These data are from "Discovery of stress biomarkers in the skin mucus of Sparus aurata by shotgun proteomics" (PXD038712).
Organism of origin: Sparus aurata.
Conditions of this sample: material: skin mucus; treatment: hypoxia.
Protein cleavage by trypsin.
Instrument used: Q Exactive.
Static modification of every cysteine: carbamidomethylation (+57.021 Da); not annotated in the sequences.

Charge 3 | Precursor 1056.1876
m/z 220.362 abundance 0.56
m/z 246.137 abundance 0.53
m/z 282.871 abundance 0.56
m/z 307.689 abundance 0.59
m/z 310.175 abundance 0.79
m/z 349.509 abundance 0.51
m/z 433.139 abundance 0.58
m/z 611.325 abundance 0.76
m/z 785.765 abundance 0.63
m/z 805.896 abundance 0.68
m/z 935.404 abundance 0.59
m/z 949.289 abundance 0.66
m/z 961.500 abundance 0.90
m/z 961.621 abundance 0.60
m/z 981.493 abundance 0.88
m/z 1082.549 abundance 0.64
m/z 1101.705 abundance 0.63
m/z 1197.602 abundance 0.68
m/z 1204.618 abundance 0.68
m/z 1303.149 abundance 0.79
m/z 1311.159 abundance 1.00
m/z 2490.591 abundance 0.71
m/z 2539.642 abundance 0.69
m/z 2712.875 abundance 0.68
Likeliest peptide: MDADLGGTEILEPLQHIHSQPCIPNQPR, probability 60%; another sequence or form, probability 40%
Neutral mass: 3165.541 Da
Fragment ions:
m/z 220.362 abundance 0.56 label none
m/z 246.137 abundance 0.53 label none
m/z 282.871 abundance 0.56 label none
m/z 307.689 abundance 0.59 label none
m/z 310.175 abundance 0.79 label none
m/z 349.509 abundance 0.51 label none
m/z 433.139 abundance 0.58 label b4
m/z 611.325 abundance 0.76 label y5
m/z 785.765 abundance 0.63 label none
m/z 805.896 abundance 0.68 label none
m/z 935.404 abundance 0.59 label none
m/z 949.289 abundance 0.66 label none
m/z 961.500 abundance 0.90 label y16^2
m/z 961.621 abundance 0.60 label none
m/z 981.493 abundance 0.88 label y8
m/z 1082.549 abundance 0.64 label y18^2
m/z 1101.705 abundance 0.63 label none
m/z 1197.602 abundance 0.68 label none
m/z 1204.618 abundance 0.68 label none
m/z 1303.149 abundance 0.79 label none
m/z 1311.159 abundance 1.00 label y23^2
m/z 2490.591 abundance 0.71 label none
m/z 2539.642 abundance 0.69 label none
m/z 2712.875 abundance 0.68 label none